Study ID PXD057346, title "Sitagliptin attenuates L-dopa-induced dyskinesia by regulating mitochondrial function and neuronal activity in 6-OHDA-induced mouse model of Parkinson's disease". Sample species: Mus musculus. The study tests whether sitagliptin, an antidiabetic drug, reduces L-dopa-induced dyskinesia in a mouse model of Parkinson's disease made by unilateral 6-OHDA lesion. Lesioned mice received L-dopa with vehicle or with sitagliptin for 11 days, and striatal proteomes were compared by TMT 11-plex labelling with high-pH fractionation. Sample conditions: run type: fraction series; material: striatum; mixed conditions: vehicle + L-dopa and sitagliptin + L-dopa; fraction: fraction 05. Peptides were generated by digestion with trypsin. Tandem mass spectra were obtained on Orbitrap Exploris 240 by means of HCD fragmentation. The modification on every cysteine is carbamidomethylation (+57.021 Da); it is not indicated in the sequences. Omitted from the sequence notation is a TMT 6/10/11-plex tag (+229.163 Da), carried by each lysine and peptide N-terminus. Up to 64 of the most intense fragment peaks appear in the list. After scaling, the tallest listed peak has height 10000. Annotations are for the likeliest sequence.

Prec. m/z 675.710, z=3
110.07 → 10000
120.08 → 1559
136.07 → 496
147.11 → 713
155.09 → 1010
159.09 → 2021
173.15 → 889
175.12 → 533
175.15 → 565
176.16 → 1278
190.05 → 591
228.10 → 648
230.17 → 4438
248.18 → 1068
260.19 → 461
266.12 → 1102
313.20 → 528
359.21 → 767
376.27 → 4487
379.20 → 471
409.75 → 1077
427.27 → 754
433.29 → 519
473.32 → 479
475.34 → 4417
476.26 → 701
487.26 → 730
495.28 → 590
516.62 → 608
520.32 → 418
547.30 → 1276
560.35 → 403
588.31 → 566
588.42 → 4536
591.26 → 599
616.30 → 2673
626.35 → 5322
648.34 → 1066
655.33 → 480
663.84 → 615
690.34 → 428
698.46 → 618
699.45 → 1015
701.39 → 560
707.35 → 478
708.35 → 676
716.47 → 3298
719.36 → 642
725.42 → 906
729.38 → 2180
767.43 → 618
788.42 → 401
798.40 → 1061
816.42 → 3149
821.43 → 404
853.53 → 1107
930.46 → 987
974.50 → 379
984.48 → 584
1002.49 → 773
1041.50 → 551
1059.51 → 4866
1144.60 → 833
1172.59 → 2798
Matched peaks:
- 376.27: y1 +K
- 475.34: y2 +V
- 588.42: y3 +I
- 716.47: y4 +Q
- 853.53: y5 +H
- 427.27: y5++
- 359.21: b1 +E
- 487.26: b2 +Q
- 616.30: b3 +E
- 729.38: b4 +L
- 816.42: b5 +S
- 1002.49: b6 +W
- 1059.51: b7 +G
- 1172.59: b8 +L
- 655.33: b9++ +H
- 719.36: b10++ +Q
- 698.46: y4-H2O
- 699.45: y4-NH3
- 798.40: b5-H2O
- 984.48: b6-H2O
- 1041.50: b7-H2O
- 588.31: a3
- 701.39: a4
- 788.42: a5
- 974.50: a6
- 1144.60: a8
- 266.12: internal HQ
- 379.20: internal LHQ
- 110.07: immonium H
- 159.09: immonium W
- 230.17: cleaved tag
Proposed peptide: EQELSWGLHQIVK [high]
PTMs: only the fixed ones; Molecular formula: C87[13C]8H151N21[15N]2O25; Theoretical neutral mass: 2024.1461 Da; Explained intensity: 69%; Cleavages seen: 12 of 12; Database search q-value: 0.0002; Organism: Mus musculus; Order taken from the database: none